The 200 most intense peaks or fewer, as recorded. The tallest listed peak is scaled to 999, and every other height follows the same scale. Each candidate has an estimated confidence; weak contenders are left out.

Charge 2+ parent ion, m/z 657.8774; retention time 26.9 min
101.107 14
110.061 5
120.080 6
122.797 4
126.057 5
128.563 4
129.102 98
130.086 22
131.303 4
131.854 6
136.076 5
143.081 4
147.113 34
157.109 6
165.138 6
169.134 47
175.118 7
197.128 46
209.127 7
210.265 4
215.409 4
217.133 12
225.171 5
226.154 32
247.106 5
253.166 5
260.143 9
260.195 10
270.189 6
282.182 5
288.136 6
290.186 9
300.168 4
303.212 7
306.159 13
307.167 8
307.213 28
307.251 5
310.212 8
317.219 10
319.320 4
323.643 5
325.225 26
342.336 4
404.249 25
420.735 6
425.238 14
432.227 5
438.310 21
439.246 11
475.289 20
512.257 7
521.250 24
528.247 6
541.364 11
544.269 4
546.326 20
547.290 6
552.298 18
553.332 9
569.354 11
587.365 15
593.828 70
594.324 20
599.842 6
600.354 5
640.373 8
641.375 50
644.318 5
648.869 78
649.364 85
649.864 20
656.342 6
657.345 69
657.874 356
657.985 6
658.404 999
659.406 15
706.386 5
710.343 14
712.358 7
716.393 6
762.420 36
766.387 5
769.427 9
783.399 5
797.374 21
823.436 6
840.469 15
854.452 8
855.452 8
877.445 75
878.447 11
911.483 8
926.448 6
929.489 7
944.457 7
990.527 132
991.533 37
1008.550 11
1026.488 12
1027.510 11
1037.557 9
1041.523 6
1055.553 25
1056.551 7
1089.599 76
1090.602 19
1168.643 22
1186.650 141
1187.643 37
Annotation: y1 +K 147.113, y2 +L 260.195, y3 +G 317.219, y4 +S 404.249, y5 +A 475.289, y6 +A 546.326, y8 +CI 762.420, y9 +D 877.445, y10 +L 990.527, y11 +V 1089.599, y12 +P 1186.650, y12++ 593.828, b2 +KP 226.154, b3 +V 325.225, b4 +L 438.310, b5 +D 553.332, b7 +CI 769.427, b8 +A 840.469, b8++ 420.735, b11 +ASG 1055.553, b12 +L 1168.643, y1-H2O 129.102, y1-NH3 130.086, b2-NH3 209.127, b3-H2O 307.213, b8-NH3 823.436, b11-H2O 1037.557, a1 101.107, precursor-H2O++ 648.869, precursor-NH3++ 649.364, precursor++ 657.874, AA internal 143.081, PV-CO internal 169.134, PV internal 197.128, CIA internal 288.136, PVL internal 310.212, PVLD internal 425.238, PVLDC internal 528.247, precursor-NH3++ isotope 649.864, y9 isotope 878.447, y10 isotope 991.533, b11 isotope 1056.551, y11 isotope 1090.602, y12 isotope 1187.643
Plausible peptides: {"KPVLDCIAASGLK": 0.99}
Modified residues: none | Chemical formula: C58H103N15O17S | Cleavages seen: 11 of 12 | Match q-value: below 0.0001 | Protein match: Chaperone protein DnaK (dnaK, B2UKV6) | Precursor neutral mass: 1313.740 Da | Order not shown by the fragments: C6-I7

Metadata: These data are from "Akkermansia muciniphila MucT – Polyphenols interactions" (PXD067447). Species of origin: Akkermansia muciniphila ATCC BAA-835. Sample details: strain: MucT (ATCC BAA-835); material: cells; medium: basal medium; treatment: vehicle control; time: 21 h. Proteins were digested with trypsin. The fragmentation method was HCD, and the measurements were made on Orbitrap Exploris 480.